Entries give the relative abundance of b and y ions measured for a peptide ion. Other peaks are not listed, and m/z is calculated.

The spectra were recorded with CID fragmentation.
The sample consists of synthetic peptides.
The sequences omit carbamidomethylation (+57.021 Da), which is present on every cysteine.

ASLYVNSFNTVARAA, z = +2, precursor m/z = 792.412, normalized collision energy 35
272.160 20 b3
317.193 140 y3
388.230 270 y4
435.224 80 b4
487.299 110 y5
534.292 140 b5
575.304 20 y11^2+
588.346 140 y6
648.335 110 b6
656.836 150 y12^2+
702.389 230 y7
712.370 999 b13^2+
735.367 60 b7
747.889 290 b14^2+
756.894 30 y14^2+
849.458 170 y8
882.436 40 b8
936.490 260 y9
996.479 50 b9
1050.533 589 y10
1097.526 60 b10
1149.601 240 y11
1196.595 110 b11
1267.632 100 b12
1312.664 50 y12

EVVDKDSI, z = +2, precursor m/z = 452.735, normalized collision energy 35
132.102 50 y1
219.134 80 y2
229.118 100 b2
328.187 30 b3
334.161 50 y3
338.679 669 y6^2+
387.187 40 b7^2+
388.213 20 y7^2+
443.214 999 b4
462.256 190 y4
577.283 669 y5
676.351 350 y6
773.368 30 b7

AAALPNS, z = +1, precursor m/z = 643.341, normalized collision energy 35
220.093 20 y2
317.146 999 y3
327.203 40 b4
424.255 30 b5
430.230 70 y4
501.267 60 y5
538.298 260 b6
572.304 30 y6

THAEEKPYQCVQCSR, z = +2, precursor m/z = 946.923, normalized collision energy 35
310.151 50 b3
422.182 20 y3
439.194 80 b4
550.240 70 y4
568.236 180 b5
649.309 30 y5
663.308 20 y10^2+
696.331 150 b6
727.829 20 y11^2+
792.351 20 y12^2+
809.339 80 y6
827.869 200 y13^2+
896.399 40 y14^2+
937.398 80 y7
1084.506 30 b9
1100.461 40 y8
1197.514 999 y9
1244.536 10 b10
1325.609 180 y10
1343.605 30 b11
1454.651 100 y11
1471.663 20 b12
1583.694 50 y12
1654.731 40 y13

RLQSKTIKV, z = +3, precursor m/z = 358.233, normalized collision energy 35
118.086 54 y1
199.629 13 b3^2+
230.660 27 y4^2+
246.181 54 y2
270.192 54 b2
338.224 27 y6^2+
398.251 95 b3
414.259 81 b7^2+
460.313 149 y4
478.306 999 b8^2+
485.283 108 b4
613.378 95 b5
827.510 40 b7

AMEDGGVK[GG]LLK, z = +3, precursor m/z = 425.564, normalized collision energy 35
147.113 30 y1
203.085 130 b2
260.197 50 y2
308.213 50 y4^2+
332.127 10 b3
357.747 20 y5^2+
373.281 60 y3
386.258 20 y6^2+
414.769 130 y7^2+
447.154 20 b4
451.705 10 b8^2+
472.282 60 y8^2+
508.247 20 b9^2+
536.803 999 y9^2+
561.197 30 b6
564.790 30 b10^2+
602.324 240 y10^2+
615.419 50 y4
660.266 20 b7

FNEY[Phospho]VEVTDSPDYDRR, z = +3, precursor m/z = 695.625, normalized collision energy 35
223.627 20 y3^2+
262.119 170 b2
305.159 80 y4^2+
331.220 160 y2
362.672 40 y5^2+
391.161 110 b3
411.199 90 y6^2+
446.247 100 y3
454.715 689 y7^2+
512.228 170 y8^2+
562.752 549 y9^2+
609.310 330 y4
612.286 599 y10^2+
634.191 340 b4
676.807 450 y11^2+
724.337 60 y5
726.342 809 y12^2+
733.259 150 b5
821.390 200 y6
847.857 999 y13^2+
862.302 120 b6
908.422 170 y7
912.378 829 y14^2+
955.878 50 b15^2+
961.370 250 b7
969.399 400 y15^2+
1023.449 20 y8
1062.418 60 b8
1124.497 40 y9
1177.445 100 b9
1223.565 20 y10
1264.477 10 b10
1476.557 10 b12
1754.647 50 b14

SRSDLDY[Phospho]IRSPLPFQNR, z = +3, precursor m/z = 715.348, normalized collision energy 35
244.140 50 b2
282.648 10 y4^2+
289.162 30 y2
331.172 60 b3
337.659 20 b6^2+
417.220 40 y3
436.243 10 y7^2+
446.199 430 b4
459.174 20 b7^2+
515.716 30 b8^2+
557.809 130 y9^2+
559.283 100 b5
564.289 50 y4
593.766 390 b9^2+
614.352 170 y10^2+
637.282 210 b10^2+
661.342 579 y5
674.310 679 b6
685.809 90 b11^2+
735.866 989 y11^2+
742.351 480 b12^2+
774.426 40 y6
790.877 30 b13^2+
793.380 140 y12^2+
849.922 819 y13^2+
864.411 100 b14^2+
871.478 490 y7
907.435 200 y14^2+
917.340 100 b7
928.441 180 b15^2+
950.951 679 y15^2+
958.510 999 y8
985.462 140 b16^2+
1030.424 70 b8
1186.525 10 b9

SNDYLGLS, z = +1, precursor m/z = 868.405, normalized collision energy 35
317.109 10 b3
389.239 40 y4
480.173 30 b4
552.303 20 y5
593.257 230 b5
650.278 130 b6
763.362 999 b7

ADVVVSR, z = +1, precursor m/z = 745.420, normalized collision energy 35
286.140 30 b3
385.208 50 b4
484.277 20 b5
559.356 999 y5

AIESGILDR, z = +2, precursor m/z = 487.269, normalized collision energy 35
175.119 20 y1
185.128 340 b2
258.661 20 y4^2+
287.171 10 y5^2+
290.146 150 y2
314.171 130 b3
395.209 180 y7^2+
401.203 150 b4
403.230 350 y3
451.751 40 y8^2+
458.225 80 b5
516.314 150 y4
571.309 170 b6
573.336 250 y5
660.367 480 y6
684.393 90 b7
789.410 999 y7
799.420 30 b8

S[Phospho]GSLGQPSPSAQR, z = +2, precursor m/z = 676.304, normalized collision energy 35
225.027 10 b2
303.178 20 y2
312.059 70 b3
374.215 20 y3
425.143 20 b4
461.247 20 y4
464.236 20 y9^2+
482.165 50 b5
520.778 60 y10^2+
558.299 180 y5
564.294 30 y11^2+
592.805 60 y12^2+
610.223 260 b6
645.331 40 y6
742.384 999 y7
794.308 30 b8
870.443 80 y8
927.464 150 y9
978.393 10 b10
1040.548 30 y10
1049.430 10 b11
1177.489 20 b12

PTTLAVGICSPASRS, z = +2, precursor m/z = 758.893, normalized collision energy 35
300.155 20 b3
349.183 20 y3
413.239 40 b4
467.724 20 y9^2+
484.277 140 b5
517.273 170 y5
583.345 210 b6
604.305 210 y6
609.319 20 y12^2+
640.366 90 b7
659.843 40 y13^2+
706.372 120 b14^2+
764.336 190 y7
877.420 190 y8
913.481 70 b9
934.441 999 y9
1000.513 60 b10
1033.510 380 y10
1104.547 220 y11
1168.603 20 b12
1217.631 40 y12
1255.635 10 b13
1318.678 40 y13

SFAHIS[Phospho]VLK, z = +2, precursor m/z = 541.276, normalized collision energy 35
235.108 370 b2
260.197 170 y2
306.145 170 b3
359.265 170 y3
388.707 310 y6^2+
411.681 30 b7^2+
424.225 999 y7^2+
443.204 430 b4
497.760 110 y8^2+
526.264 390 y4
556.288 250 b5
639.348 210 y5
723.286 30 b6
776.407 350 y6
822.355 50 b7
847.444 460 y7
935.439 260 b8